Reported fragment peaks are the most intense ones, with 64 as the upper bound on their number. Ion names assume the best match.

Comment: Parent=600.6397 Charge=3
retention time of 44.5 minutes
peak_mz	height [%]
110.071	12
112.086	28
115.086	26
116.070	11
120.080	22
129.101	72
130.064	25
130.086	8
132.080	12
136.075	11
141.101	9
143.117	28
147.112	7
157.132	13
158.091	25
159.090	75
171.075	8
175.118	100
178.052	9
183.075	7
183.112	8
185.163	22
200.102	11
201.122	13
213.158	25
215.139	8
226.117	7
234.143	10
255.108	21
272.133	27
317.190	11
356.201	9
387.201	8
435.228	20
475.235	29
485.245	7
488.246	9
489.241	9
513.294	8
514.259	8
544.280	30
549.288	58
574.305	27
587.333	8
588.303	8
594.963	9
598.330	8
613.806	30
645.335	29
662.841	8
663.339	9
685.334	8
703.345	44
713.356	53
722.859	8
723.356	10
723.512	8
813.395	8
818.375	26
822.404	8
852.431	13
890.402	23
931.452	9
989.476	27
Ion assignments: {"y1": 175.118, "y3": 475.235, "y4": 574.305, "y5": 703.345, "y6": 818.375, "y7": 931.452, "y8++": 544.280, "y11++": 722.859, "b2": 200.102, "b3": 356.201, "b4": 485.245, "b5": 598.330, "b6": 713.356, "b7++": 435.228, "b9++": 549.288, "b10++": 613.806, "b11++": 663.339, "b13++": 813.395, "y1-NH3": 158.091, "y2-NH3": 272.133, "y5-H2O": 685.334, "b2-NH3": 183.075, "b7-NH3": 852.431, "precursor-NH3+++": 594.963, "int REID": 514.259, "imm(R-NH3)": 112.086, "imm(W)": 159.090, "y11++ 13C": 723.356}
Matches: {"AQREIDRLDEVWNR": "99%"}
Formula: C76H122N26O25
Monoisotopic mass: 1798.9074 Da
Source protein: DNA-directed RNA polymerase subunit beta' (rpoC, Q8CJT1)
Precursor neutral mass: 1798.897 Da
Residues the ladder does not order: A1-Q2, W12-N13
Probable co-eluting peptide: IVVNMGVGDAAR, charge 2, m/z 601.32; its peaks: b2 213.158, y3 317.190, y5 489.241, y6 588.303, y9 890.402, y10 989.476

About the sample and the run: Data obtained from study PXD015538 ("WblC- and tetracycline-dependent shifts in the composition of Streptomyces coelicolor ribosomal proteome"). The sample comes from Streptomyces coelicolor A3(2). Conditions of this sample: strain: A3(2); material: 70S ribosome fraction; genotype: wild type; treatment: untreated. Proteins were digested with trypsin. Instrument used: Q Exactive. Fragmentation used: HCD.